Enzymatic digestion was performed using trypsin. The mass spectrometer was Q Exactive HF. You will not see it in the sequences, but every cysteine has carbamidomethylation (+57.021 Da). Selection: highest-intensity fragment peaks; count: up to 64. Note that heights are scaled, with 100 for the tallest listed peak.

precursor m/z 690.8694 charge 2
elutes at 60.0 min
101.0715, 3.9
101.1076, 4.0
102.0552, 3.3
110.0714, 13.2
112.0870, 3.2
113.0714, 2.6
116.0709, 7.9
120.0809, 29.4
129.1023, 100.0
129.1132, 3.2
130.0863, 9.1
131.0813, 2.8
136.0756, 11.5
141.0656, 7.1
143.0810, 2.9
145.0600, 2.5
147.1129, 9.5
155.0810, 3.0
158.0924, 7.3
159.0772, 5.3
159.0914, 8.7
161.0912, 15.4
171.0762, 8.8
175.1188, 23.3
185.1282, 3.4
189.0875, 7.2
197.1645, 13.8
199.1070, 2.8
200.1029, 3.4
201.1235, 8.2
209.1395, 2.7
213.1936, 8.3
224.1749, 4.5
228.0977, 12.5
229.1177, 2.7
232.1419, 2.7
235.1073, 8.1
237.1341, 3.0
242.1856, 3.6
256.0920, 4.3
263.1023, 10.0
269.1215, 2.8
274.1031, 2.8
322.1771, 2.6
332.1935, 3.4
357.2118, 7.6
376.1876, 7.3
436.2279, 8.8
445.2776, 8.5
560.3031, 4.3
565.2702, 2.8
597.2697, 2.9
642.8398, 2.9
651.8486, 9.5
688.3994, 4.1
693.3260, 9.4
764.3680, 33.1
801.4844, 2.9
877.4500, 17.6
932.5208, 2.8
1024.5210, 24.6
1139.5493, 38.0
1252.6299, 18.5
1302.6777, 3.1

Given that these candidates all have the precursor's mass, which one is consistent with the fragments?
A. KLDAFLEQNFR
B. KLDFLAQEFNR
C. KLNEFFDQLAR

The answer is B. Per candidate, the matched b and y ions number 9 for A, 12 for B and 4 for C.

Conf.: confident, 99%
Peak labels: 101.0715 immonium Q | 101.1076 a1 | 102.0552 immonium E | 112.0870 immonium R-NH3 | 120.0809 immonium F | 129.1132 immonium R | 158.0924 y1-NH3 | 175.1188 y1 | 224.1749 b2-H2O | 242.1856 b2 | 332.1935 internal FLA | 357.2118 b3 | 376.1876 internal LDF | 436.2279 y3 | 565.2702 y4 | 688.3994 b6 | 693.3260 y5 | 764.3680 y6 | 877.4500 y7 | 1024.5210 y8 | 1139.5493 y9 | 1252.6299 y10